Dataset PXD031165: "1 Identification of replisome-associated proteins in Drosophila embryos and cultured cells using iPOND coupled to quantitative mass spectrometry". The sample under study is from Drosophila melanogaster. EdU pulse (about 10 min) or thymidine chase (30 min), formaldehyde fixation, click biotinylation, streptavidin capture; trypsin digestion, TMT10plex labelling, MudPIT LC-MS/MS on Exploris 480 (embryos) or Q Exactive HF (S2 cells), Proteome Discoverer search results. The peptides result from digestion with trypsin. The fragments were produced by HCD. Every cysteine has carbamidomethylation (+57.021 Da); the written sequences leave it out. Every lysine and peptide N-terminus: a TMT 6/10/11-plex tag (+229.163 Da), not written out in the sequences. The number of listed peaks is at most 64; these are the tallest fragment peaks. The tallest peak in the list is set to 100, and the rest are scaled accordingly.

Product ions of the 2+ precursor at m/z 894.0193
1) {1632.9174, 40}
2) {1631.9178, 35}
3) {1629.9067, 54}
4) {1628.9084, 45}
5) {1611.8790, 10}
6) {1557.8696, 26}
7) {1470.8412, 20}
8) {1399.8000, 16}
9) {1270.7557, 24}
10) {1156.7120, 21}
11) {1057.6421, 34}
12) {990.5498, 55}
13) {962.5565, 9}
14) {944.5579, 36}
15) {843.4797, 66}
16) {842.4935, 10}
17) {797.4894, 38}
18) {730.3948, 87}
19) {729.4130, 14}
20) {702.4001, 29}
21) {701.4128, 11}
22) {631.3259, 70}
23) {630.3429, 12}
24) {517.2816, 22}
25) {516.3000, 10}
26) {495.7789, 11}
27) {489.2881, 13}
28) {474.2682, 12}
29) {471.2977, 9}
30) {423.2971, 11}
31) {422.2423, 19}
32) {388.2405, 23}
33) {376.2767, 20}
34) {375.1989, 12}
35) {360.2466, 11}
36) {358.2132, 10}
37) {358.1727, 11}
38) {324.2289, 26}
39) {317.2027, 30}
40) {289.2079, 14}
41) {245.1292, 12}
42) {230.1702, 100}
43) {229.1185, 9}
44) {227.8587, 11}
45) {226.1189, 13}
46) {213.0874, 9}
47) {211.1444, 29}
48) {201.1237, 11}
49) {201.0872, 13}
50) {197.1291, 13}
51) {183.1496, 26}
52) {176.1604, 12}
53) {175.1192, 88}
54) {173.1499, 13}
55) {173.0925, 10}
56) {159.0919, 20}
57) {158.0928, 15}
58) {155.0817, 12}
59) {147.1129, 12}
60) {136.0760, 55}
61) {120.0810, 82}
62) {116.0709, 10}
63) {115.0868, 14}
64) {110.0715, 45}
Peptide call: SAQ(+0.98)NVIFPILVAER, highly likely, 95%
Chemical formula: C79[13C]4H136N19[15N]O23; Monoisotopic mass: 1786.0192 Da; Error: +2.7 ppm; Cleavages seen: 10 of 13; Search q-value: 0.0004; Taxon: Drosophila melanogaster; Observed mass: 1786.024 Da; Stretches of unproven order: P8-L10, A12-E13
Peak annotations: 120.0810 Imm-F; 158.0928 y1-NH3; 173.0925 int. AQ(+0.98)-CO; 175.1192 y1; 183.1496 int. PI-CO; 201.0872 int. AQ(+0.98); 211.1444 int. PI; 230.1702 tag ion; 245.1292 int. FP; 289.2079 a1; 317.2027 b1; 324.2289 int. PIL; 358.1727 y3-NH3; 358.2132 int. IFP; 360.2466 a2; 375.1989 y3; 388.2405 b2; 423.2971 int. PILV; 471.2977 int. IFPI; 474.2682 y4; 489.2881 a3; 517.2816 b3; 631.3259 b4; 702.4001 a5; 730.3948 b5; 797.4894 y7; 843.4797 b6; 944.5579 y8; 962.5565 a7; 990.5498 b7; 1057.6421 y9; 1156.7120 y10; 1270.7557 y11; 1399.8000 y12; 1470.8412 y13